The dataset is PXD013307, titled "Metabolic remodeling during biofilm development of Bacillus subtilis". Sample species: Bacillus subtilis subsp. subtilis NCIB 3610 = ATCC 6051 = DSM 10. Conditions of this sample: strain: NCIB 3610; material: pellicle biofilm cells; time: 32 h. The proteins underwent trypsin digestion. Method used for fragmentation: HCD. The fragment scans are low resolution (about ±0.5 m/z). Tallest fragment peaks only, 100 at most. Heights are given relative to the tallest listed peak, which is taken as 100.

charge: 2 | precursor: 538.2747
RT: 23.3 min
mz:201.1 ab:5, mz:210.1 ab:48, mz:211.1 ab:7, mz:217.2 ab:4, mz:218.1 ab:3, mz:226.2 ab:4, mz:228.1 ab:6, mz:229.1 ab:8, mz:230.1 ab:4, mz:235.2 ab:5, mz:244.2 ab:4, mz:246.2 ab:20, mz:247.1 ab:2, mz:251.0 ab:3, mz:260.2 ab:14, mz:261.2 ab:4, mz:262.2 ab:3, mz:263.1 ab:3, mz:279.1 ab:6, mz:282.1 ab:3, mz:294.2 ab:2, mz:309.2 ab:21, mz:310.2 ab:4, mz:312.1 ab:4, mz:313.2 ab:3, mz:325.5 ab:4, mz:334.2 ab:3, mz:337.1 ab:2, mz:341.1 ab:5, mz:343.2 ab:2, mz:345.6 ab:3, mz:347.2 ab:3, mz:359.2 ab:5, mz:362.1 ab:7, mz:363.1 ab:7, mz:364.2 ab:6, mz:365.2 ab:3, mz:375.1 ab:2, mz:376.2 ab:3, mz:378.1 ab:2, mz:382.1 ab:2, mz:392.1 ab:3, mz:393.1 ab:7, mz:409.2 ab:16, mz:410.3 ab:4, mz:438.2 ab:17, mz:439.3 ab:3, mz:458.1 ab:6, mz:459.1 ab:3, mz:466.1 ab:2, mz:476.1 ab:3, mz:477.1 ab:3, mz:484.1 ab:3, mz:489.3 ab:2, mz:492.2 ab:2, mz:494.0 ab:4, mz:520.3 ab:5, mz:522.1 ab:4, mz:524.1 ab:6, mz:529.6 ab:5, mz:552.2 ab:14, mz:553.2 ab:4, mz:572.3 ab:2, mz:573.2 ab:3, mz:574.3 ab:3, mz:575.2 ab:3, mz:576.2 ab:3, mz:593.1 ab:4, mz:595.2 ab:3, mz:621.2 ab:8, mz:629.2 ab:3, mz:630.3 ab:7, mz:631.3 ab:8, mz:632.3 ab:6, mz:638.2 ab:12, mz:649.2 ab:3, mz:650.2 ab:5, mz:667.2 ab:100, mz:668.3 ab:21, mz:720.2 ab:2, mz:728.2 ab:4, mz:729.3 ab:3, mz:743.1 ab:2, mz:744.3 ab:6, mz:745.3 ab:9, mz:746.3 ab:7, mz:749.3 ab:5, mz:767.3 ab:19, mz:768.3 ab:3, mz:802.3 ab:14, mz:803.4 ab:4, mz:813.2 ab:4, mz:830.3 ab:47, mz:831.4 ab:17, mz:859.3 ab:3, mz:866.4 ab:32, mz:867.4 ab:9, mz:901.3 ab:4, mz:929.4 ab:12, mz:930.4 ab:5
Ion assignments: y2 +VK 246.2 | y3 +Y 409.2 | y5 +ND 638.2 | y6 +E[Dehydrated] 749.3 | b4 438.2 | b5 +N 552.2 | b6 +D 667.2 | b7 +Y 830.3 | b8 +V 929.4 | y2-NH3 229.1 | y3-NH3 392.1 | b2-H2O 210.1 | b3-H2O 309.2 | b6-H2O 649.2 | a7 802.3 | y3 iso1 410.3 | b4 iso1 439.3 | b5 iso1 553.2 | b6 iso1 668.3
Leading candidate: QVVE[Dehydrated]NDYVK - 60%